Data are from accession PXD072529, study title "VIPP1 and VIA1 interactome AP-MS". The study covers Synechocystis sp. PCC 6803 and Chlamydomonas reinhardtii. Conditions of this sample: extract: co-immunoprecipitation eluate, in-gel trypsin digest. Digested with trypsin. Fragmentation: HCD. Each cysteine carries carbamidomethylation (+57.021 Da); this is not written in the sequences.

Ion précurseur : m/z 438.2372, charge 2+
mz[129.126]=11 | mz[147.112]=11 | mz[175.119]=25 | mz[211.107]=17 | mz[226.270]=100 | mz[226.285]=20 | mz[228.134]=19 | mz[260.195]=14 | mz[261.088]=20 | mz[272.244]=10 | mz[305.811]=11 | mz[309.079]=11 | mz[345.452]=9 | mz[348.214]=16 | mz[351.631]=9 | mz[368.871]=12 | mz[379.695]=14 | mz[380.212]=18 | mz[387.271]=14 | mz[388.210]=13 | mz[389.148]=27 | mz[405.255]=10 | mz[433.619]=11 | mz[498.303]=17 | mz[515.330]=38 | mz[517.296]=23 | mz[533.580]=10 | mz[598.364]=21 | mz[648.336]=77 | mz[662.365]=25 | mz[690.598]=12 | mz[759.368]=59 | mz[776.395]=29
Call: VQMEQLK
Confidence in the match: 0.98
Mods: none; Elemental formula: C37H66N10O12S; Calculated mass: 874.4582 Da; Mass error: +1.8 ppm; Share of listed intensity explained: 39%; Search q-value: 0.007; Order not fixed by the main ion series: E4-Q5
Ion assignments: 648.34 is y5, 759.37 is y6-NH3, 776.40 is y6, 389.15 is internal QME, 517.30 is y4, 228.13 is b2, 211.11 is b2-NH3, 379.70 is y6-H2O(2+), 260.20 is y2, 147.11 is y1